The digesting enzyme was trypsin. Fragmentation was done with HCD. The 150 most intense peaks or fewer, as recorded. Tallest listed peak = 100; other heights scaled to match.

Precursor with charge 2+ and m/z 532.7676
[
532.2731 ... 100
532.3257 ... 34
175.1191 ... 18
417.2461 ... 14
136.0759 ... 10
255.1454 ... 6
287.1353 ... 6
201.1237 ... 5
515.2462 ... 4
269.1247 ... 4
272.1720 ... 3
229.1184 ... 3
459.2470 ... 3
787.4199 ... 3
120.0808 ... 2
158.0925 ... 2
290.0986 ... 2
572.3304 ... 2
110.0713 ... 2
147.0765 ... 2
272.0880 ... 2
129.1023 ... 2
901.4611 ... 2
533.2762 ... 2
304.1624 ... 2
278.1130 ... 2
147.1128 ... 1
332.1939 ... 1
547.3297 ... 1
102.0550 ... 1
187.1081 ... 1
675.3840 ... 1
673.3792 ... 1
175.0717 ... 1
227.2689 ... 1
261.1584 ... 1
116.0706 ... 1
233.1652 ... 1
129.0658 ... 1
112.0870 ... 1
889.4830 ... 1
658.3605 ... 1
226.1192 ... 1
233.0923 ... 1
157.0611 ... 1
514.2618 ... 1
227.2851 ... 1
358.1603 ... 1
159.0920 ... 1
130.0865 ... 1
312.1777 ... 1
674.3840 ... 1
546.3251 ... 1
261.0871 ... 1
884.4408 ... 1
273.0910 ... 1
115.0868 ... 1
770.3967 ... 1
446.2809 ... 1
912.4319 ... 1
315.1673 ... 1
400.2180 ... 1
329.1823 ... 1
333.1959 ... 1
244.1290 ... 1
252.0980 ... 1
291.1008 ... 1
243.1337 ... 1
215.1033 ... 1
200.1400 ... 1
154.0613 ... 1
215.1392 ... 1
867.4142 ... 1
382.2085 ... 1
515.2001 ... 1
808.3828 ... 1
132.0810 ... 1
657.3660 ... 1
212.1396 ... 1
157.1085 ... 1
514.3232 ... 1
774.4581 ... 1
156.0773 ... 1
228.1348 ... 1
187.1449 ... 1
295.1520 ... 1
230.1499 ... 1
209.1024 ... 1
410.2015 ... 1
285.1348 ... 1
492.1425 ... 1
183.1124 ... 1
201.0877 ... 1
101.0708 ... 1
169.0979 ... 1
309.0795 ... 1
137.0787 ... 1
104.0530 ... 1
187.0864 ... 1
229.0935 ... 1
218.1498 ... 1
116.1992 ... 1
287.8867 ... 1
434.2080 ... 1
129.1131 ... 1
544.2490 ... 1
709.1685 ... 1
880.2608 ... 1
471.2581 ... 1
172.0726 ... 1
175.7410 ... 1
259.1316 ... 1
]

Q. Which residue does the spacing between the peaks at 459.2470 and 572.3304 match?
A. The distance between the peaks is 113.0834, which fits the residue mass of leucine or isoleucine (L/I), 113.0841.

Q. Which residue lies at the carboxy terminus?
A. Arginine (R).

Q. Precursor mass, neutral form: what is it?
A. 1063.521 Da = 2 × (m/z − 1.00728).

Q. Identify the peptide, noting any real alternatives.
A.
#1 YNNTIFHR (firm)

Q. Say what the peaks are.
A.
175.1191,y1
312.1777,y2
459.2470,y3
572.3304,y4
673.3792,y5
787.4199,y6
901.4611,y7
278.1130,b2
157.1085,y1-H2O
158.0925,y1-NH3
295.1520,y2-NH3
770.3967,y6-NH3
884.4408,y7-NH3
261.0871,b2-NH3
329.1823,internal-NTI
110.0713,H immonium
112.0870,R-NH3 immonium
120.0808,F immonium
129.1131,R immonium
136.0759,Y immonium
137.0787,Y immonium M+1
674.3840,y5 M+1